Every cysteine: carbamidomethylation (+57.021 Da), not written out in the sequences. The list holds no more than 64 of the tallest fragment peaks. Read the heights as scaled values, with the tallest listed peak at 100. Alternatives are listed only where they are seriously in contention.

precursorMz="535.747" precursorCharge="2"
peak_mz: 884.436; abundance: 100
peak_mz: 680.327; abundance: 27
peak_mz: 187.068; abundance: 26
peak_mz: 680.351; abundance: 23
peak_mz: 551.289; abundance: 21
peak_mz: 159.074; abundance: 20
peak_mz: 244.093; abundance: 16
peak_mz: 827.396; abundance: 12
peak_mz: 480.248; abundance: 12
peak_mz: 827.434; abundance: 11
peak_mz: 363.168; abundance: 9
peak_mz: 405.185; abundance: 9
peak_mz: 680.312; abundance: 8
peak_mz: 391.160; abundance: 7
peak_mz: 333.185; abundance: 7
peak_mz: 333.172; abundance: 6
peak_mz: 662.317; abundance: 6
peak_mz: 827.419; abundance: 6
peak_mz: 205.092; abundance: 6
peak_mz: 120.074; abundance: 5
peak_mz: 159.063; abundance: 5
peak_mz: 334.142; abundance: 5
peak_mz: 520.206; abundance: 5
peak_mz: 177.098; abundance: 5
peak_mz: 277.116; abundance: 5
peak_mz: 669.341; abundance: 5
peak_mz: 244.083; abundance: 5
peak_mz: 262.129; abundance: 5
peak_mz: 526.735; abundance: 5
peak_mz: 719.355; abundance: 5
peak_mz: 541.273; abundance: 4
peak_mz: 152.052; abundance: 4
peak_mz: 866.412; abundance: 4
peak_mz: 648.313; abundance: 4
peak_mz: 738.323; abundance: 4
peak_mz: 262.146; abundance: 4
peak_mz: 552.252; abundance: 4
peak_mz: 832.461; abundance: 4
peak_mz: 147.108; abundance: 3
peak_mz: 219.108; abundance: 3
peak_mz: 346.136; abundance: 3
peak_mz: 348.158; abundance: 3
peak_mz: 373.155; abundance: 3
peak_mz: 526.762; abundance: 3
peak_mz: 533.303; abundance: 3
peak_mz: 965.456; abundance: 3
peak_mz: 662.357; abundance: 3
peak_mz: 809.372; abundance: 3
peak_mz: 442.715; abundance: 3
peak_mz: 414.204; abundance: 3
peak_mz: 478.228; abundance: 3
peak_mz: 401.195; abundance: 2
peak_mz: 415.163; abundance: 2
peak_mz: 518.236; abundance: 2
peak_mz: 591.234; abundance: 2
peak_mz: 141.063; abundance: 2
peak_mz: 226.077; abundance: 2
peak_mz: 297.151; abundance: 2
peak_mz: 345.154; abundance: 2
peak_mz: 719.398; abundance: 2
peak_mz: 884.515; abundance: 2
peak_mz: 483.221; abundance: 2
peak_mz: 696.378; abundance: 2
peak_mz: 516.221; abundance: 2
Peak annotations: 333.172 = y3 +ADK, 480.248 = y4 +F, 551.289 = y5 +A, 680.327 = y6 +Q[+0.9840], 827.396 = y7 +F, 414.204 = y7(2+), 442.715 = y8(2+) +G, 478.228 = y9(2+) +A, 187.068 = b2 +DA, 244.093 = b3 +G, 391.160 = b4 +F, 520.206 = b5 +Q[+0.9840], 591.234 = b6 +A, 738.323 = b7 +F, 662.317 = y6-H2O, 809.372 = y7-H2O, 866.412 = y8-H2O, 373.155 = b4-H2O, 159.074 = a2, 363.168 = a4, 526.735 = prec-H2O(2+), 334.142 = internal-GFQ[+0.9840], 348.158 = internal-FQ[+0.9840]A
Candidate peptides:
1. DAGFQ[+0.9840]AFADK (99%)
Mods: deamidation on Q5 | Monoisotopic mass: 1069.4716 Da | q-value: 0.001 | Species: Escherichia coli | Observed mass: 1069.479 Da

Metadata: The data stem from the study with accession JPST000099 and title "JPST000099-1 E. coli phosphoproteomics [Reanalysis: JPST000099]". The analysed material came from Escherichia coli. Experimental condition: extract: phosphopeptide enrichment. Proteins were subjected to digestion with trypsin. Recorded on TripleTOF 5600.